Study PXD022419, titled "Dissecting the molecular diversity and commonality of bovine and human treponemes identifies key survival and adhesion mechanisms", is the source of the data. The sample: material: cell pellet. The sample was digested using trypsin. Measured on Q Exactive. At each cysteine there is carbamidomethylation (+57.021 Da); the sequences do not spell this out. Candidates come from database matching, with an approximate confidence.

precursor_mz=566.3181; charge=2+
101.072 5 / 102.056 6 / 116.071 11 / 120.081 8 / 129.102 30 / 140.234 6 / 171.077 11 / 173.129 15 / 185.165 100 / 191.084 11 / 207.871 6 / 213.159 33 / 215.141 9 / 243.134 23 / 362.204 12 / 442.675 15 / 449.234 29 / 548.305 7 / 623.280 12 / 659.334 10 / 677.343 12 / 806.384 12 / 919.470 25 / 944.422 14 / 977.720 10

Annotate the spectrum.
{"362.204": "y3", "449.234": "y4", "548.305": "y5", "677.343": "y6", "806.384": "y7", "919.470": "y8", "213.159": "b2", "129.102": "y1-H2O", "659.334": "y6-H2O", "185.165": "a2", "215.141": "int LE-CO", "243.134": "int LE", "101.072": "imm(Q)", "102.056": "imm(E)"}

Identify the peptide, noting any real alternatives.
LVLEEVSSQK
ID confidence: 99%